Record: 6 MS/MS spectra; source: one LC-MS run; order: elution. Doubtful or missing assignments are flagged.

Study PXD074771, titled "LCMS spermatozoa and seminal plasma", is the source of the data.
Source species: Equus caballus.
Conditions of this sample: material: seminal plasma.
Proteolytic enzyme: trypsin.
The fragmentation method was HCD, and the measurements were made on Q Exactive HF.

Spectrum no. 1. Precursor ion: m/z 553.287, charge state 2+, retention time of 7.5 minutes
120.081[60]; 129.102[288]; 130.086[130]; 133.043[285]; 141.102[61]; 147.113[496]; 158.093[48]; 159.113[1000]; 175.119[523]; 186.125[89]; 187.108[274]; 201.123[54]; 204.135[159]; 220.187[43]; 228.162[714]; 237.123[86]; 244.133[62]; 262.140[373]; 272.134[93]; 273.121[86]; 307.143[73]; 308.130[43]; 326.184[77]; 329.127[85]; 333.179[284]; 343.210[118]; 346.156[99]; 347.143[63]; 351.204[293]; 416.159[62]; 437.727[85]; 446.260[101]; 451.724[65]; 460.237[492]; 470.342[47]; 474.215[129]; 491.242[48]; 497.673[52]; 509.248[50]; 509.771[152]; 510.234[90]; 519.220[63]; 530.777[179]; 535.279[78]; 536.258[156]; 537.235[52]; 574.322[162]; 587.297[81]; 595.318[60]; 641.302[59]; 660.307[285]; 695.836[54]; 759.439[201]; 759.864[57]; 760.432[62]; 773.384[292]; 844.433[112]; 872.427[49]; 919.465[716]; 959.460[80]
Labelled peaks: 147.113 (y1+); 262.140 (y2+); 333.179 (y3+); 446.260 (y4+); 574.322 (y5+); 759.439 (y6+); 919.465 (y7+); 460.237 (y7++); 509.771 (y8++); 187.108 (b2+); 347.143 (b3+); 660.307 (b5+); 844.433 (b7+); 959.460 (b8+); 129.102 (y1-H2O+); 130.086 (y1-NH3+); 244.133 (y2-H2O+); 451.724 (y7-NH3++); 329.127 (b3-H2O+); 159.113 (a2+); 346.156 (internal C[Carbamidomethyl]K[Carbamidomethyl]); 474.215 (internal C[Carbamidomethyl]K[Carbamidomethyl]Q); 587.297 (internal C[Carbamidomethyl]K[Carbamidomethyl]QI); 133.043 (Imm-C(cam))
Candidates, best first: {"SVC[Carbamidomethyl]K[Carbamidomethyl]QIADK": "90%"}

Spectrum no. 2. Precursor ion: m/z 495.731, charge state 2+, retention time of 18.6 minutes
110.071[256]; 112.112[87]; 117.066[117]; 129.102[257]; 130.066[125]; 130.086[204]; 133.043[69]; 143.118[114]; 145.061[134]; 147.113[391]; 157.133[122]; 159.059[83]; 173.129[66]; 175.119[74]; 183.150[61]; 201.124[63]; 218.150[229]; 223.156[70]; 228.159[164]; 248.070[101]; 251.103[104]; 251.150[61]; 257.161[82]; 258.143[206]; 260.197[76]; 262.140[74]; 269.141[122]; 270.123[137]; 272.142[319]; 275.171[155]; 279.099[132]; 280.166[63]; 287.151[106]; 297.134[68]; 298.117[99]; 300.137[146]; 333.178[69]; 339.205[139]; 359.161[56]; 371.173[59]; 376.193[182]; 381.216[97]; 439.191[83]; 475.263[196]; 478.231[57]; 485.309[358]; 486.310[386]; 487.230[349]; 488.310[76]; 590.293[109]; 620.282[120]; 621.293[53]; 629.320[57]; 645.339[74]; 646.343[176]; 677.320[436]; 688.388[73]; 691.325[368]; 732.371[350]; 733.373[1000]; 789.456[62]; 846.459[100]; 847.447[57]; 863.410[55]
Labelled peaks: 147.113 (y1+); 262.140 (y2+); 333.178 (y3+); 620.282 (y6+); 691.325 (y7+); 300.137 (b2+); 371.173 (b3+); 129.102 (y1-H2O+); 130.086 (y1-NH3+); 112.112 (a1+); 272.142 (a2+); 133.043 (Imm-C(cam))
Candidates, best first: {"[Delta:H(2)C(2)]-LC[Carbamidomethyl]AGTEADK": "90%"}

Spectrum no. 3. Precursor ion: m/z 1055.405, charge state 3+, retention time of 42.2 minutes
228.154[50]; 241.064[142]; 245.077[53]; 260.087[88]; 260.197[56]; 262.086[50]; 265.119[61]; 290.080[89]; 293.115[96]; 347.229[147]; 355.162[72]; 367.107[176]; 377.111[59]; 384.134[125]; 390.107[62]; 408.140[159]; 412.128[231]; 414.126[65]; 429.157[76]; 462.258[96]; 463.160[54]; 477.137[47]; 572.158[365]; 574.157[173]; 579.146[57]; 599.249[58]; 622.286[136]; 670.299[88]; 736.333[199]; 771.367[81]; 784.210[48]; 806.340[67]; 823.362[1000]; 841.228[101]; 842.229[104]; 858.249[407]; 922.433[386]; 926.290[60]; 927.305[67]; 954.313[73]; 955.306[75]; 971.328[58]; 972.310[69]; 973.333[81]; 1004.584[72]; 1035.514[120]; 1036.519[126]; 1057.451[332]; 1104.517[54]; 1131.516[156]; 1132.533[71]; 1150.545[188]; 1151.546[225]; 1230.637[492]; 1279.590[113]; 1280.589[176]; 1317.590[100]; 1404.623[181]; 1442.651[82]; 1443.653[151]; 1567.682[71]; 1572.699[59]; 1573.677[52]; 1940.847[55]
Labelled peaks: 260.197 (y2+); 347.229 (y3+); 462.258 (y4+); 622.286 (y5+); 736.333 (y6+); 823.362 (y7+); 922.433 (y8+); 1035.514 (y9+); 1150.545 (y10+); 1279.590 (y11+); 1442.651 (y12+); 241.064 (b2+); 412.128 (b4+); 572.158 (b5+); 858.249 (b8+); 971.328 (b9+); 806.340 (y7-NH3+); 1132.533 (y10-H2O+); 784.210 (b7-NH3+); 841.228 (b8-NH3+); 954.313 (b9-NH3+); 384.134 (a4+); 245.077 (internal ED); 262.086 (internal C[Carbamidomethyl]T); 265.119 (internal EY-CO); 290.080 (internal C[Carbamidomethyl]E); 293.115 (internal EY); 377.111 (internal SC[Carbamidomethyl]E); 390.107 (internal NC[Carbamidomethyl]D); 408.140 (internal YED); 429.157 (internal PGNC[Carbamidomethyl]); 463.160 (internal C[Carbamidomethyl]TNS); 477.137 (internal SNC[Carbamidomethyl]D); 842.229 (b8-NH3+ isotope); 1036.519 (y9+ isotope); 1151.546 (y10+ isotope); 1280.589 (y11+ isotope)
Candidates, best first: {"C[Pyro-carbamidomethyl]PGNC[Carbamidomethyl]DNGLC[Carbamidomethyl]TNSC[Carbamidomethyl]EYEDLVSNC[Carbamidomethyl]DSLK": "75%", "none of these": "25%"}

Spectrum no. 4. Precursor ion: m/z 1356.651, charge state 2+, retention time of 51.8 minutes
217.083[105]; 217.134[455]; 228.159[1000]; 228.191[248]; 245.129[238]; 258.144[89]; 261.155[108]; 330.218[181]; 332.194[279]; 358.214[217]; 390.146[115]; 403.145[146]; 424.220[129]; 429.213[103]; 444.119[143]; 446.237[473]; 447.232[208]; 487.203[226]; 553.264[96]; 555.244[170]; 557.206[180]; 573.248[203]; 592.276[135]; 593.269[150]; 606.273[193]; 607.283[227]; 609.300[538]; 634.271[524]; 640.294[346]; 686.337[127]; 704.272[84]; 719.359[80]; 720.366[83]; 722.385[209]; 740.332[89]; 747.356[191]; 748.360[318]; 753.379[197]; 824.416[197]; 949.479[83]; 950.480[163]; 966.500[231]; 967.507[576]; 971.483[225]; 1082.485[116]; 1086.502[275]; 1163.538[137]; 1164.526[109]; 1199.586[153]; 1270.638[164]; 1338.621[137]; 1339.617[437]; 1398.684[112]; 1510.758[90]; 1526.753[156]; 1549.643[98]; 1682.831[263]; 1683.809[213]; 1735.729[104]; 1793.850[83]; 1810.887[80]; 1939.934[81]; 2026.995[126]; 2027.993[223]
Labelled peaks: 261.155 (y2+); 424.220 (y3+); 553.264 (y4+); 640.294 (y5+); 753.379 (y6+); 824.416 (y7+); 971.483 (y8+); 1086.502 (y9+); 1199.586 (y10+); 1270.638 (y11+); 1398.684 (y12+); 1526.753 (y13+); 1682.831 (y15+); 1810.887 (y16+); 1939.934 (y17+); 2026.995 (y18+); 258.144 (b3+); 573.248 (b6+); 686.337 (b7+); 1793.850 (y16-NH3+); 555.244 (b6-H2O+); 403.145 (internal SEAD); 2027.993 (y18+ isotope)
Candidates, best first: {"GISEADISEQGVQQALDFALSEYNK": "99%"}

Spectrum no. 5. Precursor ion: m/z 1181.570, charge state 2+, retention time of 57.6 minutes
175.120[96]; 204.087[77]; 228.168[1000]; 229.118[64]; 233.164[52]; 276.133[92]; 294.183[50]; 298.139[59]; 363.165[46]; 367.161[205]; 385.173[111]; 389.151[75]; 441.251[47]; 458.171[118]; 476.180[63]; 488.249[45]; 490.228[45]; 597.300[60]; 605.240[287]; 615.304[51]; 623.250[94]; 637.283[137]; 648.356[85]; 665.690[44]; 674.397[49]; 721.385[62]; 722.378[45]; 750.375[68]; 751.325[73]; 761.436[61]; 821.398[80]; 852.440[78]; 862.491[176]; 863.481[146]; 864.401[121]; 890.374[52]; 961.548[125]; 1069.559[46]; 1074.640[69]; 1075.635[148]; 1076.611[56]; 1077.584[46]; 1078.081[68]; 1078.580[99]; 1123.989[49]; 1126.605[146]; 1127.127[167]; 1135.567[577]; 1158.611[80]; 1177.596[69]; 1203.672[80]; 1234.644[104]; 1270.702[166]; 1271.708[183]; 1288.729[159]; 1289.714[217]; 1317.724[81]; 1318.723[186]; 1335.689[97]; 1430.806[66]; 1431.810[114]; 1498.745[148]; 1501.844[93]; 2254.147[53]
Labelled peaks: 721.385 (y7+); 852.440 (y8+); 1135.567 (y10+); 1234.644 (y11+); 1335.689 (y12+); 1498.745 (y13+); 229.118 (b2+); 389.151 (b3+); 476.180 (b4+); 623.250 (b5+); 864.401 (b7+); 458.171 (b4-H2O+); 605.240 (b5-H2O+); 363.165 (internal SFQ)
Candidates, best first: {"[Formyl]-TVC[Carbamidomethyl]SFQIYTVPWMGTMSVVK": "85%", "none of these": "15%"}

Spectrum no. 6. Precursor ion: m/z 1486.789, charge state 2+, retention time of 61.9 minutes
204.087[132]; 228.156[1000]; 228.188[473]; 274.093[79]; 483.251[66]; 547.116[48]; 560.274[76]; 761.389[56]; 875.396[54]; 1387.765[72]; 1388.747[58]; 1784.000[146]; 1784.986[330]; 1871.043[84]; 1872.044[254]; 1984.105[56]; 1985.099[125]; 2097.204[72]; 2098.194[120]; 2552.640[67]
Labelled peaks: 761.389 (y7+); 1388.747 (y14+); 1784.986 (y18+); 1872.044 (y19+); 1985.099 (y20+); 2098.194 (y21+); 875.396 (b9+)
Candidates, best first: {"SSMSPTANVLLSPLSVATALSALSLGAEQ[Deamidated]R": "30%", "SSMSPTANVLLSPLSVATALSALSLGAEQR as its M+1 isotope": "15%", "none of these": "55%"}